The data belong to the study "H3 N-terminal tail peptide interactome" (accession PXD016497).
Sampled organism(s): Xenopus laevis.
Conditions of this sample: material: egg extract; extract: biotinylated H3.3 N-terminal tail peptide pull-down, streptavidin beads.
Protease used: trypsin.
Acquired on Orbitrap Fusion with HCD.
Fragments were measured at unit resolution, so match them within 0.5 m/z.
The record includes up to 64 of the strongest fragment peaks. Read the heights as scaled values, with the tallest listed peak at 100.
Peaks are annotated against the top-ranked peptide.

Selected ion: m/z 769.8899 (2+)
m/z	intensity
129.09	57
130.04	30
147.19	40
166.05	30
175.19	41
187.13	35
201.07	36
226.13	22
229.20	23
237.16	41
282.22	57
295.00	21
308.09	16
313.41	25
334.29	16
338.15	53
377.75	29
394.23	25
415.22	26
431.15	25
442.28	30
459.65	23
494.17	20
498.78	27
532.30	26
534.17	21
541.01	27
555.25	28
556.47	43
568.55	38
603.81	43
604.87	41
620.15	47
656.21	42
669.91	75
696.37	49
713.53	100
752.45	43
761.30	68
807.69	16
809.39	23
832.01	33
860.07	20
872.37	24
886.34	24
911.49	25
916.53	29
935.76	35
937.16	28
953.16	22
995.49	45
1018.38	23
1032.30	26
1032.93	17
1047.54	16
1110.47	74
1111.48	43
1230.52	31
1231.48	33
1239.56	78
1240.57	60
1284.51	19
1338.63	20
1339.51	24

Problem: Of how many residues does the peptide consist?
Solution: It has 13 residues.

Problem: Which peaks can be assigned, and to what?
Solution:
y1 +R 175.19
y2 +Y 338.15
y5 +KTE 696.37
y6 +I 809.39
y8 +GE 995.49
y9 +D 1110.47
y10 +E 1239.56
y10^2 620.15
y11 +V 1338.63
y11^2 669.91
y12^2 +S 713.53
b2 +IS 201.07
b3-H2O 282.22
y9 iso1 1111.48
y10 iso1 1240.57

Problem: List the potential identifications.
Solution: ISVEDGEIKTEYR [99%]

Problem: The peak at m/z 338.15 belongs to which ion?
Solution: The signal at m/z 338.15 corresponds to y2, namely the last 2 residues (YR), charge 1+.

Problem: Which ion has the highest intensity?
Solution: That's y12^2 at m/z 713.53, in other words the last 12 residues (SVEDGEIKTEYR), charge 2+.

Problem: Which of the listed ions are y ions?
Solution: y1, y2, y5, y6, y8, y9, y10, y11 and y12.

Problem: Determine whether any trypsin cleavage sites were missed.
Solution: The peptide has 1, after K9.